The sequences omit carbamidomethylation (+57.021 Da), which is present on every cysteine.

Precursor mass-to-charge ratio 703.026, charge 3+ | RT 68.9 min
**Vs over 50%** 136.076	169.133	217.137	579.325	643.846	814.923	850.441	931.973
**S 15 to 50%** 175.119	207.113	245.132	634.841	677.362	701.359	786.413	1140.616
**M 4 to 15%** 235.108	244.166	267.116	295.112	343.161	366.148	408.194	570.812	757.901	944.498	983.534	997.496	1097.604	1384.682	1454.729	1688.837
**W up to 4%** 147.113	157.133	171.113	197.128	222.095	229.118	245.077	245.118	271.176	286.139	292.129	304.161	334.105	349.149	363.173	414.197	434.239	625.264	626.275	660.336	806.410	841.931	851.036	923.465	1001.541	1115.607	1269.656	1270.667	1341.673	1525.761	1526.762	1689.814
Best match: LMYAGGLDEPVQRPYIER
Conf.: 99%
Other contenders: none found
Formula: C94H147N25O28S
Explained intensity: 93%
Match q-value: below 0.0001
Protein: Beta-galactosidase (KK1_025554, A0A151SCR0)
Measured neutral mass: 2106.056 Da
What each peak is:
y1 175.119
y2 304.161
y5 677.362
y9^2+ 579.325
y10^2+ 643.846
y11^2+ 701.359
y12^2+ 757.901
y13^2+ 786.413
y14^2+ 814.923
y15^2+ 850.441
y16^2+ 931.973
y17^2+ 997.496
b2 245.132
b3 408.194
y5-17 660.336
y7-17 944.498
y9-17 1140.616
y9-17^2+ 570.812
y10-17 1269.656
y10-18^2+ 634.841
y11-17 1384.682
y14-17^2+ 806.410
y15-17^2+ 841.931
y16-17^2+ 923.465
a2 217.137
int(PV-28) 169.133
int(GL) 171.113
int(PV) 197.128
int(YA-28) 207.113
int(LD) 229.118
int(YA) 235.108
int(DE) 245.077
int(MY-28) 267.116
int(GLD) 286.139
int(YAG) 292.129
int(MY) 295.112
int(GGLD) 343.161
int(YAGG) 349.149
int(MYA) 366.148
immonium Y 136.076
y10-17 M+1 1270.667

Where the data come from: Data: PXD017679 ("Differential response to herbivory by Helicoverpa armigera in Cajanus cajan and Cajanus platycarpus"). Material from Cajanus cajan was analysed. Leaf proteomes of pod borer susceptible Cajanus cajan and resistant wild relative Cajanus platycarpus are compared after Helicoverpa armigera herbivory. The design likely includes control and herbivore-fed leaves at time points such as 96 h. The sample: material: leaf. The proteins were cleaved with trypsin. Acquisition instrument: Q Exactive HF.